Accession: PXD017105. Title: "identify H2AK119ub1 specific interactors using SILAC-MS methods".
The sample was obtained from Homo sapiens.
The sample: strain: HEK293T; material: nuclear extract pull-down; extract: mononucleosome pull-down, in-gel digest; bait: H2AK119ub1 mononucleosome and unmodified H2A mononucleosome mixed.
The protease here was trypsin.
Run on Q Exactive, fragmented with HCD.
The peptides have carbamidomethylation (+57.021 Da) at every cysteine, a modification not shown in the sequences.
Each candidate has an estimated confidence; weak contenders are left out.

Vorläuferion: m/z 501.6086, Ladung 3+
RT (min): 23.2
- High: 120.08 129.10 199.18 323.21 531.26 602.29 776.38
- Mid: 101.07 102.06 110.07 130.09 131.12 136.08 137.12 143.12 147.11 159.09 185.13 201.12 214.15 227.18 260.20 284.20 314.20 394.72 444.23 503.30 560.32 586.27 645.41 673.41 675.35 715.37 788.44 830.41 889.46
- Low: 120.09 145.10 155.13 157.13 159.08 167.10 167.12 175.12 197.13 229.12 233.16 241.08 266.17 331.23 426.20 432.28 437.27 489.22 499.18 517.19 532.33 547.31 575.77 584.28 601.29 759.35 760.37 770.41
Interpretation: R(+10.01)K(+8.01)AEGLDLASCVR(+10.01) [secure, 99%]
Chemical formula: C42[13C]18H107N11[15N]10O20S
Mass error: +0.7 ppm
Bond coverage: 9 of 12
Observed mass: 1501.804 Da
Order not fixed by the main ion series: R1-E4
Fragment annotation:
185.13 → y1
284.20 → y2
444.23 → y3
531.26 → y4
602.29 → y5
715.37 → y6
830.41 → y7
503.30 → b4
560.32 → b5
673.41 → b6
788.44 → b7
394.72 → b7++
167.12 → y1-H2O
584.28 → y5-H2O
532.33 → a5
645.41 → a6
102.06 → imm E